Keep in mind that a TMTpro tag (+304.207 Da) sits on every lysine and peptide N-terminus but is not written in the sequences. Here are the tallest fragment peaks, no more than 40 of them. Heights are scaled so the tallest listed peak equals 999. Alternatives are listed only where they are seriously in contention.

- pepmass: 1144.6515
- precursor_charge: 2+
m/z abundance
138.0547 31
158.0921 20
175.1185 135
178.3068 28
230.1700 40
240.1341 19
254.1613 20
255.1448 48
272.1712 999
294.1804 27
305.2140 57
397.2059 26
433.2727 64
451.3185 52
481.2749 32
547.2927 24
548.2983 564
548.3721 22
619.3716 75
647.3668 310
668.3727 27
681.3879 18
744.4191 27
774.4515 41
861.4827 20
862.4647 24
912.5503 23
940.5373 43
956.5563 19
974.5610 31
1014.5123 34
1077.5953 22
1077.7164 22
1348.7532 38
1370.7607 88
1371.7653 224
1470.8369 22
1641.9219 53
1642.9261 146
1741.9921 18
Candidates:
- QDVPPVPAALQSLPALDPR: high
Modifications: only the fixed ones
Elemental formula: C97[13C]7H171N25[15N]2O30
Monoisotopic mass: 2287.2861 Da
Explained intensity: 74%
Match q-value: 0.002
Observed mass: 2287.288 Da
Order taken from the database: P5-V6, P7-L13, P14-D17
Labelled peaks: y2 (272.1712), b2 (548.2983), b3 (647.3668), y1 (175.1185), a3 (619.3716), b1 (433.2727), tag ion (305.2140), y16 (1641.9219), y2-NH3 (255.1448), b6 (940.5373), y13 (1348.7532), int. PAALQ (481.2749), b4 (744.4191), y6 (668.3727), int. VPP (294.1804), int. PALD (397.2059), a6 (912.5503), y1-NH3 (158.0921), y2-H2O (254.1613), int. PAA (240.1341)

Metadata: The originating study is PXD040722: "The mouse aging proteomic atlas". The sample originates from Mus musculus. Recorded for this sample: strain: C57BL/6J; genotype: wild type; mixed in run: ages 6, 15, 24 and 30 months. Enzymatic digestion was performed using trypsin. Instrument of acquisition: Orbitrap Fusion Lumos.